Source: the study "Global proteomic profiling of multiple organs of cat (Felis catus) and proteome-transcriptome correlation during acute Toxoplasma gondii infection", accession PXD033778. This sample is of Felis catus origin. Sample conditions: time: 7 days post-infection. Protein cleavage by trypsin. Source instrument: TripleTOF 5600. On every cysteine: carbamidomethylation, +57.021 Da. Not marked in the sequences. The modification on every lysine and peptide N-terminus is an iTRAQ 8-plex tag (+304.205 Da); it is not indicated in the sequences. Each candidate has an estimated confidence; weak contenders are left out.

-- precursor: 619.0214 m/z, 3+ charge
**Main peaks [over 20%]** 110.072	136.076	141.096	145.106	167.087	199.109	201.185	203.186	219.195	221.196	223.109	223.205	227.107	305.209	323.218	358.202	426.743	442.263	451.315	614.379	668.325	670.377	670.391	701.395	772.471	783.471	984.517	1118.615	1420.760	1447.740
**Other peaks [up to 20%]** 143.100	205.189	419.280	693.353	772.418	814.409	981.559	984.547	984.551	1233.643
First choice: HLDLSNVASYK
Estimated confidence: 99%
Chemical formula: C69[13C]14H135N21[15N]2O24 | Explained intensity: 34% | Backbone bonds with an ion: 6 of 10 | Organism: Felis catus | Stretches of unproven order: L2-D3, S5-N6, V7-S9
Assignments: imm. H at 110.072 | imm. Y at 136.076 | whole tag at 305.209 | b5-H2O²⁺ at 426.743 | b1 at 442.263 | y1 at 451.315 | y2 at 614.379 | b3 at 670.377 | b4 at 783.471 | b6 at 984.547